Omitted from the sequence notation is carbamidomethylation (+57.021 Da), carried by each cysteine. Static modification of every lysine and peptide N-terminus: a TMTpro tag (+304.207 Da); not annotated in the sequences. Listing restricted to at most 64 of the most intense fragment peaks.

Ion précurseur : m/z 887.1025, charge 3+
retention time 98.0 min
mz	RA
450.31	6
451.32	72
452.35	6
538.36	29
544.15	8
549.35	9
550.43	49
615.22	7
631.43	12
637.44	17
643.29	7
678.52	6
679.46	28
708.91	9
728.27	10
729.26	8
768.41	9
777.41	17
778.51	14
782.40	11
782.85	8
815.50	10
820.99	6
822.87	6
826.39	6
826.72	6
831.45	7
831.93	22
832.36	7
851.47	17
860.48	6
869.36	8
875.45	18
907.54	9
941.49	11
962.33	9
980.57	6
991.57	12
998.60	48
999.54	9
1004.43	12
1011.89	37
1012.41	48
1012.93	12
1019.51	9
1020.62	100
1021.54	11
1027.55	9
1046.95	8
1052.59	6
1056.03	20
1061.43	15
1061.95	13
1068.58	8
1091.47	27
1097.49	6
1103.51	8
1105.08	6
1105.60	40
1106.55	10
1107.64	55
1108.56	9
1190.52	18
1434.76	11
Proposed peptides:
1. GDQFVFYEDWGENMVSK - confident, 99%
Calculated mass: 2658.2921 Da; Precursor error: -2.4 ppm; Share of listed intensity explained: 29%; Backbone bonds with an ion: 7 of 16; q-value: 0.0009; Protein: Acylamino-acid-releasing enzyme (APEH, P13798); Protein positions: 203-219; Taxon: Homo sapiens; Measured neutral mass: 2658.286 Da; Stretches of unproven order: G1-V5, Y7-W10, G11-N13
Assigned peaks: 451.32 y1+, 538.36 y2+, 637.44 y3+, 768.41 y4+, 1068.58 y7+, 831.45 y11++, 851.47 b5+, 998.60 b6+, 1012.41 b14++, 1061.43 b15++, 1105.08 b16++, 980.57 b6-H2O+, 1052.59 b15-H2O++, 452.35 y1+ 13C, 999.54 b6+ 13C

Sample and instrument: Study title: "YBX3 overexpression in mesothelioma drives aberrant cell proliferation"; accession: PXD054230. The specimen is from Homo sapiens. The sample: material: cultured cells; mixed conditions: mesothelioma patient-derived cell lines 7T, 8T, 13T and healthy primary control cells. Protein cleavage by trypsin. Run on Orbitrap Fusion Lumos, fragmented with CID. Fragments were measured at unit resolution, so match them within 0.5 m/z.